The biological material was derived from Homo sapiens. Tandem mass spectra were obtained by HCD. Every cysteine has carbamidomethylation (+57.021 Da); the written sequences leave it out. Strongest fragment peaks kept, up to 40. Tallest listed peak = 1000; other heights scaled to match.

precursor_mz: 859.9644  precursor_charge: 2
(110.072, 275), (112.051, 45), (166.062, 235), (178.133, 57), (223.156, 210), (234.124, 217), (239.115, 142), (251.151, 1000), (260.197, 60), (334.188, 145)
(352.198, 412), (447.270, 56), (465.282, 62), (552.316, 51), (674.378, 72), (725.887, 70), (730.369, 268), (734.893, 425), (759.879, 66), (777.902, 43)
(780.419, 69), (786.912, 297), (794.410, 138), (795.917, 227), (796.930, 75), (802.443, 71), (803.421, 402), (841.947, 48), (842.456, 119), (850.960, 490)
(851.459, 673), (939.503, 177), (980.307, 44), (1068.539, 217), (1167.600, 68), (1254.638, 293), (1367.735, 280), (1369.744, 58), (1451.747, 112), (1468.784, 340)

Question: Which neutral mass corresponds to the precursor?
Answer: Computed: 1717.914 Da. Method: (m/z − 1.00728) × 2.

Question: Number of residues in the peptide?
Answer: Residues: 14.

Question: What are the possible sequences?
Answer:
1) LHTLSVEHQREELK [99%]

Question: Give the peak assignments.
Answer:
251.151  b2
851.459  precursor-NH3^2
850.960  precursor-H2O^2
734.893  y12^2
352.198  b3
803.421  y13^2
1468.784  y12
786.912  b13^2
1254.638  y10
1367.735  y11
110.072  imm H
730.369  b12^2
1068.539  y8
223.156  a2
939.503  y7
334.188  b3-H2O
239.115  internal HT
794.410  y13-H2O^2
1451.747  y12-NH3
674.378  y5
802.443  y6
725.887  y12-H2O^2
780.419  b7
1167.600  y9
465.282  b4
260.197  y2
447.270  b4-H2O
552.316  b5
777.902  b13-H2O^2

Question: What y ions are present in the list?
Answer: y2, y5, y6, y7, y8, y9, y10, y11, y12 and y13.

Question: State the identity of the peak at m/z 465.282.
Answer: Assignment for m/z 465.282: b4, i.e. the first 4 residues (LHTL), charge 1+.